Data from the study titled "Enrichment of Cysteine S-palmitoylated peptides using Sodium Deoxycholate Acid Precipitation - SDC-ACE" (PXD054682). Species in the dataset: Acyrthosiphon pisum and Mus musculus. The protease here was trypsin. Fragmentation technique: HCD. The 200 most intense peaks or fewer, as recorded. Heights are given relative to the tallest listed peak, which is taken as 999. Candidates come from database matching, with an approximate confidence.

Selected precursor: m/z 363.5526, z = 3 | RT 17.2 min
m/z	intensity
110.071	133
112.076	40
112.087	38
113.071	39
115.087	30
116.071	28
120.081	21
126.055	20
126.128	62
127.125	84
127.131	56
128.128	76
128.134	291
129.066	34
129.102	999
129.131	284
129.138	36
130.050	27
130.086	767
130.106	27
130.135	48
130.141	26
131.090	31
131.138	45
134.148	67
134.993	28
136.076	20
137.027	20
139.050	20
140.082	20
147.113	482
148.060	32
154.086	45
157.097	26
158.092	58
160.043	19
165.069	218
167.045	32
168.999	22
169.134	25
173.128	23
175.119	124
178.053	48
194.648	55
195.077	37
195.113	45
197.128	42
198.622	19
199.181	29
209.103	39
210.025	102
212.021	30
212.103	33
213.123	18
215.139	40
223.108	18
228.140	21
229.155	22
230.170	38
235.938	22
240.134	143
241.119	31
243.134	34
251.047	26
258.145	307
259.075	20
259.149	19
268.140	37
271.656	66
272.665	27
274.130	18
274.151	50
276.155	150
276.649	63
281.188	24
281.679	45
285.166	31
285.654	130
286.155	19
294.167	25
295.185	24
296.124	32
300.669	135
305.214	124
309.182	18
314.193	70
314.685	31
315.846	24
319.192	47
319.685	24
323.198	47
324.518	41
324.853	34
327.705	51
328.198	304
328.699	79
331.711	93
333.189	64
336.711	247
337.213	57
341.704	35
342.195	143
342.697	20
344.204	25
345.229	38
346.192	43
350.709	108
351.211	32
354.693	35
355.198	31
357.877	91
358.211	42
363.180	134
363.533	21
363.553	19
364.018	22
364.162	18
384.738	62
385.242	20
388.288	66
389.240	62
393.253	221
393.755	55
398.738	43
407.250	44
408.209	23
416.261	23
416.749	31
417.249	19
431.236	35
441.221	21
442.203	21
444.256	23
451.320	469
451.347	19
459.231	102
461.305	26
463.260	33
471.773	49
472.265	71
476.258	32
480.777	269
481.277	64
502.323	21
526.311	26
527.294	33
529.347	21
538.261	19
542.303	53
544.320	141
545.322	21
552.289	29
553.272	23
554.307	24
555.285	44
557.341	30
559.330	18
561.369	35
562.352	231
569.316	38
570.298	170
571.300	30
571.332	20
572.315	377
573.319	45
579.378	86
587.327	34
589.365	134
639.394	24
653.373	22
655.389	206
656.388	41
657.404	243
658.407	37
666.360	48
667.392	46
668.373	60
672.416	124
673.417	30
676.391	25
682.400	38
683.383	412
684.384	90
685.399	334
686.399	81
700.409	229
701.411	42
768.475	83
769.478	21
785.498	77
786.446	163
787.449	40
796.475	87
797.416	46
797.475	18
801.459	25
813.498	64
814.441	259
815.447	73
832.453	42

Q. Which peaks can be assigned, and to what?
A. 112.087 (R-NH3 immonium), 120.081 (b2-H2O²⁺), 129.102 (y1-H2O), 130.086 (y1-NH3), 147.113 (y1), 198.622 (b3-NH3²⁺), 240.134 (b2-NH3), 258.145 (y2-H2O), 259.149 (y2-H2O iso1), 276.155 (y2), 285.654 (b5-NH3²⁺), 286.155 (b5-NH3²⁺ iso1), 294.167 (b5²⁺), 295.185 (y5²⁺), 341.704 (b6-H2O²⁺), 342.195 (b6-NH3²⁺), 342.697 (b6-NH3²⁺ iso1), 350.709 (b6²⁺), 351.211 (b6²⁺ iso1), 357.877 (precursor-NH3³⁺), 358.211 (precursor-NH3³⁺ iso1), 363.553 (precursor³⁺), 389.240 (y3), 398.738 (b7-NH3²⁺), 407.250 (b7²⁺), 416.749 (y7²⁺), 417.249 (y7²⁺ iso1), 444.256 (int RSSL), 459.231 (int QRSS), 463.260 (b8-NH3²⁺), 471.773 (b8²⁺), 472.265 (y8-NH3²⁺), 480.777 (y8²⁺), 481.277 (y8²⁺ iso1), 502.323 (y4), 559.330 (a5), 569.316 (b5-H2O), 570.298 (b5-NH3), 571.300 (b5-NH3 iso1), 587.327 (b5), 672.416 (a6), 673.417 (a6 iso1), 676.391 (y6), 682.400 (b6-H2O), 683.383 (b6-NH3), 684.384 (b6-NH3 iso1), 700.409 (b6), 701.411 (b6 iso1), 785.498 (a7), 796.475 (b7-NH3), 797.475 (b7-NH3 iso1), 813.498 (b7)

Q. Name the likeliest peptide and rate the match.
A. KQRSSLLEK (prob. 99%)

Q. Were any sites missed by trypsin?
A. Count: 2. Location: after K1 and R3.

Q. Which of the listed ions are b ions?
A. b5, b6, b7 and b8.

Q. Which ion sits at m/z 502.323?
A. What appears at m/z 502.323 is y4, namely the last 4 residues (LLEK), charge 1+.

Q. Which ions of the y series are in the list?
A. y1, y2, y3, y4, y5, y6, y7 and y8.